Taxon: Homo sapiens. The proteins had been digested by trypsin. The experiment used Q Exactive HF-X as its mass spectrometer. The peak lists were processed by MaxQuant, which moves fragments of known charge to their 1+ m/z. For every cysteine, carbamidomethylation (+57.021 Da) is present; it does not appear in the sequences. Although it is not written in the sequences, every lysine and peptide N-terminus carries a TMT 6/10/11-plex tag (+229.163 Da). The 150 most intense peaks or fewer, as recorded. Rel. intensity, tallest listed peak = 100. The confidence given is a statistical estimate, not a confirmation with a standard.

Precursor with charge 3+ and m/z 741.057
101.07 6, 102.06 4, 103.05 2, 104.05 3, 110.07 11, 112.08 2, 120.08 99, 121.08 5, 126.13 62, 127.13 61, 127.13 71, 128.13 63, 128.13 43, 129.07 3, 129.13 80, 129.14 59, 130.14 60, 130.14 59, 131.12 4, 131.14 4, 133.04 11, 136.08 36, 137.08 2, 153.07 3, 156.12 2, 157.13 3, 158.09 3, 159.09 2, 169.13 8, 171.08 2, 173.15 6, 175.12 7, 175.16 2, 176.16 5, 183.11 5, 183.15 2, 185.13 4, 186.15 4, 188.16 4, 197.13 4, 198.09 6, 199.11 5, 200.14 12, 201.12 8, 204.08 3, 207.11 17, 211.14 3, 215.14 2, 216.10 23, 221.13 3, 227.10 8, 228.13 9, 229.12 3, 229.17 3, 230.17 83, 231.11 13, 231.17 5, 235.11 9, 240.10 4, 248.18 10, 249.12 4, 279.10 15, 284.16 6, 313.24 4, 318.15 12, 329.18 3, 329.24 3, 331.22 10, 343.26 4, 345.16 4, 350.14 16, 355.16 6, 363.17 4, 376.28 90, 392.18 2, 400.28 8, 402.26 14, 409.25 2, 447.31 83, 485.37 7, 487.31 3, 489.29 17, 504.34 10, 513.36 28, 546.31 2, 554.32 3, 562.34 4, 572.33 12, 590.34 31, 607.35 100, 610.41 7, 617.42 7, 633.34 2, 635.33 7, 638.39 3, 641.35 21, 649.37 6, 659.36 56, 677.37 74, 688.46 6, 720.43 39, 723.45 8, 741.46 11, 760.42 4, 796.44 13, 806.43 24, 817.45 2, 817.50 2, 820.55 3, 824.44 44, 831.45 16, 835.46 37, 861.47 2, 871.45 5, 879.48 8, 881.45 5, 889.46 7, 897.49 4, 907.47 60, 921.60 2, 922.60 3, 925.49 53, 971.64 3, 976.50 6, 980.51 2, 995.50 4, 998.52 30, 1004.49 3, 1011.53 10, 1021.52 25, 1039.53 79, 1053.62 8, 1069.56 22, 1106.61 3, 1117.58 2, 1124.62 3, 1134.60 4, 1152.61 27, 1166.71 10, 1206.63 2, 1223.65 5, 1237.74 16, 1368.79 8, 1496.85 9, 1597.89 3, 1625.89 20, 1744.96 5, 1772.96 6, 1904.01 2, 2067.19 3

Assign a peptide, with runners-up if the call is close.
TASTSFTNIAYDLCAK
Est. probability: 0.99

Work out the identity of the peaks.
607.35 y3, 120.08 immonium F, 376.28 y1, 230.17 whole tag, 447.31 y2, 129.13 tag reporter, 1039.53 b8, 677.37 b5, 127.13 tag reporter, 128.13 tag reporter, 126.13 tag reporter, 127.13 tag reporter, 130.14 tag reporter, 907.47 b7-18, 129.14 tag reporter, 130.14 tag reporter, 659.36 b5-18, 925.49 b7, 824.44 b6, 128.13 tag reporter, 720.43 y4, 835.46 y5, 136.08 immonium Y, 590.34 b4, 998.52 y6, 1152.61 b9, 1021.52 b8-18, 806.43 b6-18, 216.10 int TN, 1069.56 y7, 489.29 b3, 207.11 int SF-28, 350.14 int AYD, 279.10 int YD, 402.26 b2, 796.44 a6, 231.11 int FT-18, 200.14 int NI-28, 572.33 b4-18, 133.04 immonium C(cam), 331.22 b1, 1011.53 a8, 235.11 int SF, 228.13 int NI, 201.12 int DL-28, 198.09 int TN-18, 649.37 a5, 1223.65 b10, 121.08 immonium F iso1, 231.17 whole tag iso1, 249.12 int FT, 562.34 a4, 131.14 tag reporter, 185.13 int IA, 363.17 int FTN, 897.49 a7, 1134.60 b9-18, 345.16 int FTN-18, 157.13 int IA-28, 229.12 int DL, 221.13 int FT-28, 329.18 int TNI, 1124.62 a9, 137.08 immonium Y iso1, 1206.63 b10-17, 980.51 y6-18, 817.45 y5-18, 392.18 int YDL